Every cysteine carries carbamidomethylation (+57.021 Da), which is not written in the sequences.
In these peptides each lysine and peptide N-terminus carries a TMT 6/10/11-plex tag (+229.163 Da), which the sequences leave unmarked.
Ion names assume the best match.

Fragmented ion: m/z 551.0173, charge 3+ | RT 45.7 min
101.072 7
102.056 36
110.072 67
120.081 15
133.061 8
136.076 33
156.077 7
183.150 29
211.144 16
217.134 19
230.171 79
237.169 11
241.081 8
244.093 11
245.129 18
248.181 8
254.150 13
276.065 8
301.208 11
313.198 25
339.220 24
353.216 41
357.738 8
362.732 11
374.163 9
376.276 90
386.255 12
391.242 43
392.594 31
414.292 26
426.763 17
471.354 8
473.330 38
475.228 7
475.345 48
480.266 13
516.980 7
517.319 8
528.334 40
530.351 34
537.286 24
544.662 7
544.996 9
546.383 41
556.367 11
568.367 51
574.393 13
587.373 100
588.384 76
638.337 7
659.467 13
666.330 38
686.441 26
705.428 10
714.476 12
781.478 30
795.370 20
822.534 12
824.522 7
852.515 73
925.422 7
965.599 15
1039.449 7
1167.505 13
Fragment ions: 230.17 intact tag, 237.17 y2++, 254.15 int. PVG, 376.28 y1, 473.33 y2, 528.33 b4, 530.35 y3, 587.37 y4, 686.44 y5, 781.48 b7, 824.52 a8, 852.52 b8, 965.60 b9
Top candidate: GLGAPVGALVGGPK
Confidence: 0.99
Mods: only the fixed ones
Elemental formula: C70[13C]8H133N17[15N]2O19
Calculated mass: 1650.0234 Da
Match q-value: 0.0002
Apparently also in the isolation window: YSGEEEDQPIYLAVK (4+), giving 475.35 y2, 480.27 b2, 537.29 b3, 546.38 y3, 659.47 y4, 666.33 b4, 795.37 b5, 822.53 y5, 1039.45 b7, 1167.51 b8

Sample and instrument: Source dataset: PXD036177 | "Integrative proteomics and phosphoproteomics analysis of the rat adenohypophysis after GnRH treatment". The sample is from Rattus norvegicus. Sample conditions: material: adenohypophysis; multiplexed conditions: negative control and GnRH (gonadorelin) treated. Peptides were produced with trypsin as the protease. Measured on Q Exactive HF (HCD).